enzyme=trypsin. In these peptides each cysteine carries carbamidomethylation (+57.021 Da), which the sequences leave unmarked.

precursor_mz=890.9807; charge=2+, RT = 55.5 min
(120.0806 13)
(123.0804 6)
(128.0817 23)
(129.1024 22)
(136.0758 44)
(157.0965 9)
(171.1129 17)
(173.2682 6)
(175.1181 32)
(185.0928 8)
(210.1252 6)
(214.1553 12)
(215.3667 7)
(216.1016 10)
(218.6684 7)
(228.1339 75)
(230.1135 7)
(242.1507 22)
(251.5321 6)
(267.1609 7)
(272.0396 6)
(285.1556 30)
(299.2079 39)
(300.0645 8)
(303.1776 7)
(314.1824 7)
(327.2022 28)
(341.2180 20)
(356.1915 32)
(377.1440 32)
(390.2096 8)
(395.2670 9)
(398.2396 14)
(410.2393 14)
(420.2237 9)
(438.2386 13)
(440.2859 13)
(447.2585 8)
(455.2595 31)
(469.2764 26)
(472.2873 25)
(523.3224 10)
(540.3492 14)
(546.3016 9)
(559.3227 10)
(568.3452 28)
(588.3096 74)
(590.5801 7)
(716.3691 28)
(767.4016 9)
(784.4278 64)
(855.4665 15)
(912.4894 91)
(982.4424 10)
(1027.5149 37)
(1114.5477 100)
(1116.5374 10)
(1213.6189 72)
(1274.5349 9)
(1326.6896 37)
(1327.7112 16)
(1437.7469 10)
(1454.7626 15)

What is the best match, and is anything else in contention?
VAGVQIVSN[Deamidated]GAPGASPTVR (confident)

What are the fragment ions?
129.1024 -> int GV-CO, 157.0965 -> int GV, 171.1129 -> b2, 175.1181 -> y1, 185.0928 -> int SP, 210.1252 -> b3-H2O, 214.1553 -> int QI-CO, 228.1339 -> b3, 242.1507 -> int QI, 285.1556 -> int GVQ, 299.2079 -> a4, 327.2022 -> b4, 341.2180 -> int VQI, 356.1915 -> int AGVQ, 398.2396 -> int GVQI, 438.2386 -> b5-NH3, 440.2859 -> int VQIV, 455.2595 -> b5, 472.2873 -> y4, 540.3492 -> a6, 559.3227 -> y5, 568.3452 -> b6, 767.4016 -> y8-NH3, 784.4278 -> y8, 855.4665 -> y9, 912.4894 -> y10, 1027.5149 -> y11, 1114.5477 -> y12, 1213.6189 -> y13, 1326.6896 -> y14, 1454.7626 -> y15